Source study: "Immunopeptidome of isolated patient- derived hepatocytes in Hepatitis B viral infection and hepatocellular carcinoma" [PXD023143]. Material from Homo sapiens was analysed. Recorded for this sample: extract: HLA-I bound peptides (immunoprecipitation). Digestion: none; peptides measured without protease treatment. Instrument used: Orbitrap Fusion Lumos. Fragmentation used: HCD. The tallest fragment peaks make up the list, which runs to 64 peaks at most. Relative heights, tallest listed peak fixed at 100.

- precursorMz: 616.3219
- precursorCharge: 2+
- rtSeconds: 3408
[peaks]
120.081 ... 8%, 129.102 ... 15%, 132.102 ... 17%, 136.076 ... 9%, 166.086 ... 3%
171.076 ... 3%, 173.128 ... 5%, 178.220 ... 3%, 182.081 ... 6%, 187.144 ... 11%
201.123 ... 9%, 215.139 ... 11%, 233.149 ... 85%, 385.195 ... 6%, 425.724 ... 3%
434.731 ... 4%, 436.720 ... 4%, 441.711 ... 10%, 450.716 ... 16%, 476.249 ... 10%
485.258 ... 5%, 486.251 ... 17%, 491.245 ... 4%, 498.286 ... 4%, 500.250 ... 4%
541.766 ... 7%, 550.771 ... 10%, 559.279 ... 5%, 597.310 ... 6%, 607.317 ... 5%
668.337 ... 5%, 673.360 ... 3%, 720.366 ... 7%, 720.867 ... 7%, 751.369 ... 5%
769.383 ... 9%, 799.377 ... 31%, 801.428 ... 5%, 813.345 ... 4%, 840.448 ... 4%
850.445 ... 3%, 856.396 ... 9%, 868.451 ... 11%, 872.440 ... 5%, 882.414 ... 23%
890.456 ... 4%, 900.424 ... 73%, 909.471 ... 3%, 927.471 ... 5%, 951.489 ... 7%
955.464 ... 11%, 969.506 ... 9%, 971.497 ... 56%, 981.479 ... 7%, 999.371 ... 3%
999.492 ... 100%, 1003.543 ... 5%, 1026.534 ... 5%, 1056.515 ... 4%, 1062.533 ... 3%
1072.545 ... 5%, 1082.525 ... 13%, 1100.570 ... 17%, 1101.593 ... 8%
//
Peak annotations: 132.102: y1 +L; 233.149: y2 +T; 890.456: y8; 1003.543: y9 +I; 498.286: b4; 799.377: b7 +EGD; 900.424: b8 +T; 450.716: b8++; 999.492: b9 +V; 500.250: b9++; 550.771: b10++ +T; 215.139: y2-H2O; 872.440: y8-H2O; 882.414: b8-H2O; 441.711: b8-H2O++; 981.479: b9-H2O; 491.245: b9-H2O++; 1082.525: b10-H2O; 541.766: b10-H2O++; 971.497: a9; 607.317: precursor-H2O++; 173.128: int. TV-CO; 201.123: int. TV; 668.337: int. PIREGD
Rank 1: MPIREGDTVTL
ID confidence: 99%
Chemical formula: C52H90N14O18S | Matched intensity: 66% | Bonds covered: 7 of 10 | From protein: B-cell receptor CD22 (CD22, P20273) | Protein's organism: Homo sapiens | Stretches of unproven order: M1-P2, E5-D7